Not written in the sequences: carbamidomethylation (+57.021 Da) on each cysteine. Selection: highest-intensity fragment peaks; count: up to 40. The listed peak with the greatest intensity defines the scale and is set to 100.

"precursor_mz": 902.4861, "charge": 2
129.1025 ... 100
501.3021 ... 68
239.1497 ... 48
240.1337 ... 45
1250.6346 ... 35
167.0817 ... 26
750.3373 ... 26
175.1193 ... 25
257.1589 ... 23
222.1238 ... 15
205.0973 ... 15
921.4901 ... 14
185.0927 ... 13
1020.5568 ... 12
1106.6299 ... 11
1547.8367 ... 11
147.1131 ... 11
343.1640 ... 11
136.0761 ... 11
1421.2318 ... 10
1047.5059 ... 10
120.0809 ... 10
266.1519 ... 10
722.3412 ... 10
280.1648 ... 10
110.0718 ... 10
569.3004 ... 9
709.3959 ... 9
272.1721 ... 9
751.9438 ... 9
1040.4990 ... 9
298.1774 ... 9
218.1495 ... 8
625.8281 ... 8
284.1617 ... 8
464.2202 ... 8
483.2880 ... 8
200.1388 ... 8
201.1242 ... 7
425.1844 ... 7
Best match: KQPSLPLSEDAHPSVAK
Chance of being right: 0.90
Monoisotopic mass: 1802.9527 Da; Cleavages seen: 7 of 16; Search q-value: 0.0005; Protein: BAG family molecular chaperone regulator 5 (BAG5, Q9UL15); Measured neutral mass: 1802.958 Da; Residues the ladder does not order: K1-Q2, P3-L5, P6-L7, S8-D10, A11-H12, P13-V15
Identified fragments: 110.0718 (imm H), 129.1025 (y1-H2O), 147.1131 (y1), 167.0817 (internal-PS-H2O), 185.0927 (internal-PS), 200.1388 (y2-H2O), 201.1242 (y2-NH3), 218.1495 (y2), 239.1497 (b2-H2O), 240.1337 (b2-NH3), 257.1589 (b2), 266.1519 (internal-PSV-H2O), 280.1648 (internal-PSL-H2O), 284.1617 (internal-PSV), 298.1774 (internal-PSL), 483.2880 (y5-H2O), 501.3021 (y5), 625.8281 (y12++), 709.3959 (y7), 1040.4990 (y10), 1250.6346 (y12)

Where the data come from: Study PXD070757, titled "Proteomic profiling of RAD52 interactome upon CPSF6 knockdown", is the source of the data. organism=Homo sapiens. The sample: strain: HEK293T; material: cells; treatment: RAD52-FLAG bait; extract: anti-FLAG immunoprecipitation. Proteins were digested with trypsin. The measurements used Q Exactive as the mass spectrometer and HCD for fragmentation.